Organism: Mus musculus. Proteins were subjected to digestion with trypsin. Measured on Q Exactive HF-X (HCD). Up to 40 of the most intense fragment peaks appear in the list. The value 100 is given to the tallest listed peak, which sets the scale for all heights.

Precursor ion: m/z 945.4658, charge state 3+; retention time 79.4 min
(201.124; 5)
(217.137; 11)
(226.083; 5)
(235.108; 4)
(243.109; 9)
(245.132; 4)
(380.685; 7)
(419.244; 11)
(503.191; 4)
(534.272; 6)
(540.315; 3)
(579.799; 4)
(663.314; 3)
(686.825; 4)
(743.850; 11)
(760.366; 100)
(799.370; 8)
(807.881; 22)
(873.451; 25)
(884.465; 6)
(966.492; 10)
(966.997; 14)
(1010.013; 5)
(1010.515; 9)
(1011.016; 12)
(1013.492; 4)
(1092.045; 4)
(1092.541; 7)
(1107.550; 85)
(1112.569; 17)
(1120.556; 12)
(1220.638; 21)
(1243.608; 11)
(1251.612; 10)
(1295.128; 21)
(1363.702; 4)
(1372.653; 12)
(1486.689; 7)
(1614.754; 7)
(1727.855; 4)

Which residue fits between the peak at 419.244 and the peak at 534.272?
With a residue mass of 115.027, aspartate (D) matches the gap of 115.028.

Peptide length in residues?
Its length is 24 residues.

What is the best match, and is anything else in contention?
{"VTDNGLQRVEMENQIYAIPEDIMR": 0.99}

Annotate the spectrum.
y(6) = 760.366 | y(9) = 1107.550 | y(7) = 873.451 | b(14)^2 = 807.881 | y(10) = 1220.638 | b(10) = 1112.569 | b(12) = 1372.653 | b(13)^2 = 743.850 | internal IM-CO = 217.137 | b(11) = 1243.608 | y(3) = 419.244 | b(9)-NH3 = 966.492 | y(21)-NH3^2 = 1251.612 | internal NQ = 243.109 | b(14)-NH3^2 = 799.370 | b(14) = 1614.754 | b(13) = 1486.689 | y(6)^2 = 380.685 | b(8) = 884.465 | y(4) = 534.272 | b(2) = 201.124 | internal MENQ = 503.191 | b(15) = 1727.855 | internal IM = 245.132 | internal YA = 235.108 | b(12)^2 = 686.825 | y(5) = 663.314

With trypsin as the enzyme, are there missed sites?
1 altogether: after R8.

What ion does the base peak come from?
That peak, m/z 760.366, is y(6): the last 6 residues (PEDIMR), charge 1+.

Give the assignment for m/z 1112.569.
Peak at m/z 1112.569, assigned b(10): the first 10 residues (VTDNGLQRVE), charge 1+.

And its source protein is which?
Hexokinase-2 (Hk2, O08528), residues 97 to 120.